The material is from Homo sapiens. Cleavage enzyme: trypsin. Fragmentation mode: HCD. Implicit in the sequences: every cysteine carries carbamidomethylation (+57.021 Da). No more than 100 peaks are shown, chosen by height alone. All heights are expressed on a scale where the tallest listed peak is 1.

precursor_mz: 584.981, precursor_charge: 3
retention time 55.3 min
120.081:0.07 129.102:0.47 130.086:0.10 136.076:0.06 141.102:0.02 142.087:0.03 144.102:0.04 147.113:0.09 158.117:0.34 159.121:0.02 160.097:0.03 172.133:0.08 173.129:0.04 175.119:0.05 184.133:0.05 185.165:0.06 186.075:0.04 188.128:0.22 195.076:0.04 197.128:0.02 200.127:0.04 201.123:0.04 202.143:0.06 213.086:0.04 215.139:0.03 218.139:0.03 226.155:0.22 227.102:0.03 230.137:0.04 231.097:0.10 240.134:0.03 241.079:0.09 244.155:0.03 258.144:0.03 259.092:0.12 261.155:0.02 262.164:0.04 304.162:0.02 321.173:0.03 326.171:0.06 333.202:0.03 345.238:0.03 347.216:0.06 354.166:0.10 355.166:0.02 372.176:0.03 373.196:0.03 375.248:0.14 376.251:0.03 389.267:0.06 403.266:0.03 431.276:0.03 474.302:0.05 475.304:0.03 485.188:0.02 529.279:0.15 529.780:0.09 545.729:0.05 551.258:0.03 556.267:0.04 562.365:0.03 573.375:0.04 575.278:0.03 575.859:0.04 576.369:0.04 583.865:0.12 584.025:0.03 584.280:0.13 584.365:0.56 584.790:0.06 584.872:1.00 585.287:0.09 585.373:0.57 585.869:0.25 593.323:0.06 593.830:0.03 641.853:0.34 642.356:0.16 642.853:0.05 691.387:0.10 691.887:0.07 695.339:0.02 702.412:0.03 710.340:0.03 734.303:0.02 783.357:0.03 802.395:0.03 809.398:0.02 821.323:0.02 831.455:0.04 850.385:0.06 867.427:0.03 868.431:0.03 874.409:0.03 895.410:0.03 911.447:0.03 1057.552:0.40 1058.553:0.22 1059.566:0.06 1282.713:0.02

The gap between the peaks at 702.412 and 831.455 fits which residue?
The gap equals 129.043 and corresponds to glutamate (E), which has a residue mass of 129.043.

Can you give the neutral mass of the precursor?
A neutral mass of 1751.921 Da follows from (m/z − 1.00728) × 3.

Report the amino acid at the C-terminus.
K, lysine.

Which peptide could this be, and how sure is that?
{"EQ[Deamidated]IVPKPEEEVAQKK": "99%"}

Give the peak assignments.
y1-H2O 129.102, y9 1057.552, y11²⁺ 641.853, y9 M+1 1058.553, y11²⁺ M+1 642.356, y9²⁺ 529.279, b2 259.092, b3-H2O 354.166, y1-NH3 130.086, a2 231.097, y12²⁺ 691.387, y1 147.113, b2-H2O 241.079, y9²⁺ M+1 529.780, y12²⁺ M+1 691.887, y10²⁺ 593.323, y11²⁺ M+2 642.853, y4 474.302, y7 831.455, y5 573.375, b3 372.176, y10²⁺ M+1 593.830, y3 403.266, y6 702.412, y4 M+1 475.304, b3-H2O M+1 355.166, internal-PEEE 485.188

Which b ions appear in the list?
b2 and b3.

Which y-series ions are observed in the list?
y1, y3, y4, y5, y6, y7, y9, y10, y11 and y12.